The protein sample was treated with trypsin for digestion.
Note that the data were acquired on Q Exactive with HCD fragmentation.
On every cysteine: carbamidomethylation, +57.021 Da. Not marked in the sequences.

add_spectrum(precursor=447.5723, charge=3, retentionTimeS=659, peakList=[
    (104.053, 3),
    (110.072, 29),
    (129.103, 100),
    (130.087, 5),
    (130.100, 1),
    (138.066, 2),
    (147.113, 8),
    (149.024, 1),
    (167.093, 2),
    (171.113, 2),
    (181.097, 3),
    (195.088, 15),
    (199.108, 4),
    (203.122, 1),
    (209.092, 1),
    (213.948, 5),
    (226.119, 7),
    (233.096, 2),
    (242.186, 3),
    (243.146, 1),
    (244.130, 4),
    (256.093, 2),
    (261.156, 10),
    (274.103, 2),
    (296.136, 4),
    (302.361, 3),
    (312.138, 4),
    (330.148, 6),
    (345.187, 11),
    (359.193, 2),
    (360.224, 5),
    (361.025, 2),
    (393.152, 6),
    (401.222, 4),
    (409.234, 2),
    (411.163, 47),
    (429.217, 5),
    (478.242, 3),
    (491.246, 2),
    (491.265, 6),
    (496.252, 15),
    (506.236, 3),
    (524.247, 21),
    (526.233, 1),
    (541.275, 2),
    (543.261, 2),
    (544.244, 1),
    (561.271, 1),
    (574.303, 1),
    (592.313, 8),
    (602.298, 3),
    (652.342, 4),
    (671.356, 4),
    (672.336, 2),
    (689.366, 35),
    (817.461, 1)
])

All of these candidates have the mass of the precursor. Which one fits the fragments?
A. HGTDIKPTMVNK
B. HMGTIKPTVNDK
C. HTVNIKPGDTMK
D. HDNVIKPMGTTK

A
Matched b and y ions: 15 for A, 2 for B, 1 for C and 1 for D.

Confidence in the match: 0.99
Fragment ions: 129.103 -> y1-18, 411.163 -> b4, 689.366 -> y6, 110.072 -> H immonium, 524.247 -> b5, 195.088 -> b2, 496.252 -> a5, 345.187 -> y6^2+, 261.156 -> y2, 592.313 -> y5, 147.113 -> y1, 491.265 -> y4, 393.152 -> b4-18, 330.148 -> internal PTM, 130.087 -> y1-17, 429.217 -> internal PTMV, 360.224 -> y3, 312.138 -> internal PTM-18, 199.108 -> internal PT, 671.356 -> y6-18, 244.130 -> y2-17, 652.342 -> b6, 296.136 -> b3, 506.236 -> b5-18, 104.053 -> M immonium, 181.097 -> internal PT-18, 242.186 -> internal IK, 171.113 -> internal PT-28, 672.336 -> y6-17, 491.246 -> b9^2+, 543.261 -> internal PTMVN, 274.103 -> internal GTD, 409.234 -> y7^2+, 167.093 -> a2, 256.093 -> internal GTD-18, 233.096 -> internal TM, 243.146 -> y2-18, 574.303 -> y5-18, 817.461 -> y7